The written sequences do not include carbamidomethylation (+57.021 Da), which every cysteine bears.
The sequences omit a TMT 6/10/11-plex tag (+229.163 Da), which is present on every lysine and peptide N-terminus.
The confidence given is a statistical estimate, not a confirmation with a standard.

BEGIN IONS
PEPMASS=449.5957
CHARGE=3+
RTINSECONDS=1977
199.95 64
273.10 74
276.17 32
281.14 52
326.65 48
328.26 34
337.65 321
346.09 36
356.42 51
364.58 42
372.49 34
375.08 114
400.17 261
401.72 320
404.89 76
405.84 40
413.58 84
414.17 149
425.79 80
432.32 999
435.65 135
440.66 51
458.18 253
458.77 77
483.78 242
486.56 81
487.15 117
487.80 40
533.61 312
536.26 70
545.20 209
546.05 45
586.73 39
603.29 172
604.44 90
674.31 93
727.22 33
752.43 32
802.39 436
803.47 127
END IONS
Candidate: ELMAQLGVTR
ID confidence: almost certain
PTMs: only the fixed ones | Calculated monoisotopic mass: 1345.7591 Da | Precursor mass error: +4.6 ppm | Matched intensity: 66% | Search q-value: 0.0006 | Protein: Glutamate synthase [NADPH] large chain (gltB, P09831) | Residues: 1149-1158 | Species: Escherichia coli | Observed mass: 1345.765 Da | Residues the ladder does not order: E1-M3
Peak annotations: 273.10 -> y5²⁺; 276.17 -> y2; 337.65 -> y6²⁺; 375.08 -> y3; 401.72 -> b5²⁺; 414.17 -> y4-H2O; 432.32 -> y4; 458.18 -> b6²⁺; 487.15 -> b7²⁺; 536.26 -> b8²⁺; 545.20 -> y5; 546.05 -> y5 13C; 586.73 -> b9²⁺; 603.29 -> b3; 604.44 -> b3 13C; 674.31 -> b4; 802.39 -> b5; 803.47 -> b5 13C

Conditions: This one is from Escherichia coli. Sample details: strain: DH5-alpha; material: cell lysate digest; medium: LB broth. Protease for the digest: trypsin. Instrument and fragmentation method: Orbitrap Fusion, CID. MS2 resolution: low (0.5 m/z tolerance).